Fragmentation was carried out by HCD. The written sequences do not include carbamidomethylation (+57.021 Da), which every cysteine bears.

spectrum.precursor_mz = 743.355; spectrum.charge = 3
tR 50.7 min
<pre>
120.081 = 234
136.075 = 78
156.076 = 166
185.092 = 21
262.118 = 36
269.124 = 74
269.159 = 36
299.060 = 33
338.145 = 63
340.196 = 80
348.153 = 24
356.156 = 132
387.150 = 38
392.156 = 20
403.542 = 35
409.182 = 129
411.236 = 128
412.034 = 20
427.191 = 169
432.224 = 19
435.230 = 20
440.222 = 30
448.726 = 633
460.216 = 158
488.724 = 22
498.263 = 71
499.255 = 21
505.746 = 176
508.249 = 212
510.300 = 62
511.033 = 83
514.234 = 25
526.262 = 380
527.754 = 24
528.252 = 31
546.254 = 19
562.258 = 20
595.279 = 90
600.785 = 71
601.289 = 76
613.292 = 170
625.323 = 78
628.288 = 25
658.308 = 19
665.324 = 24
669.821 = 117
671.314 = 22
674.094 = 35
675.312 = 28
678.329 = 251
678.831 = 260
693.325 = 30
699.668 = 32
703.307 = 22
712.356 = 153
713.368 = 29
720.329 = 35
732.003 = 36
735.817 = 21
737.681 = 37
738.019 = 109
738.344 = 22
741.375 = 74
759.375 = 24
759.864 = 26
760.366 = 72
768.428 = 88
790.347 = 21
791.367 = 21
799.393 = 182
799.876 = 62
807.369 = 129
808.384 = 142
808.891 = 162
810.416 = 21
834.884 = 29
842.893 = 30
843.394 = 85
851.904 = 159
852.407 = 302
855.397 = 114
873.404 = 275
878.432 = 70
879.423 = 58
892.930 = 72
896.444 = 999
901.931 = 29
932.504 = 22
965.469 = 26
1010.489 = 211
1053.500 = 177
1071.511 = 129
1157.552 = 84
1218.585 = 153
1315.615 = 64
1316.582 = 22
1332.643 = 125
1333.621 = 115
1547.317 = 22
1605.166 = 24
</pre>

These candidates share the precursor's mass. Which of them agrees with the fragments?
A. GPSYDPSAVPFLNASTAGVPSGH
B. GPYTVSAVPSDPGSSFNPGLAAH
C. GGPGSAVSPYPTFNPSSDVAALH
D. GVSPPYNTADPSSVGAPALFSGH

Candidate C: GGPGSAVSPYPTFNPSSDVAALH. Ion types: b and y; matched: 1 for A, 3 for B, 25 for C and 3 for D.

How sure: 0.99
Marked peaks: F immonium (120.081); Y immonium (136.075); y1 (156.076); int. SP (185.092); int. FN (262.118); b4 (269.124); y2 (269.159); b5-18 (338.145); y3 (340.196); int. SPY (348.153); b5 (356.156); int. PSSD (387.150); b6-18 (409.182); y4 (411.236); b6 (427.191); y9^2 (448.726); int. PTFN (460.216); a7 (498.263); y10^2 (505.746); b7-18 (508.249); y5 (510.300); b7 (526.262); b8-18 (595.279); b8 (613.292); y6 (625.323); y13-17^2 (669.821); y13^2 (678.329); y13^2+i (678.831); y7 (712.356); int. PYPTFN (720.329); precursor-17^3 (737.681); y14^2 (759.864); y8 (799.393); y15-17^2 (799.876); y15^2 (808.384); y15^2+i (808.891); y16-18^2 (842.893); y16-17^2 (843.394); y16^2 (851.904); y16^2+i (852.407); b10-18 (855.397); b10 (873.404); y9-18 (878.432); y17-17^2 (892.930); y9 (896.444); y10 (1010.489); b12-18 (1053.500); b12 (1071.511); y11 (1157.552); b13 (1218.585)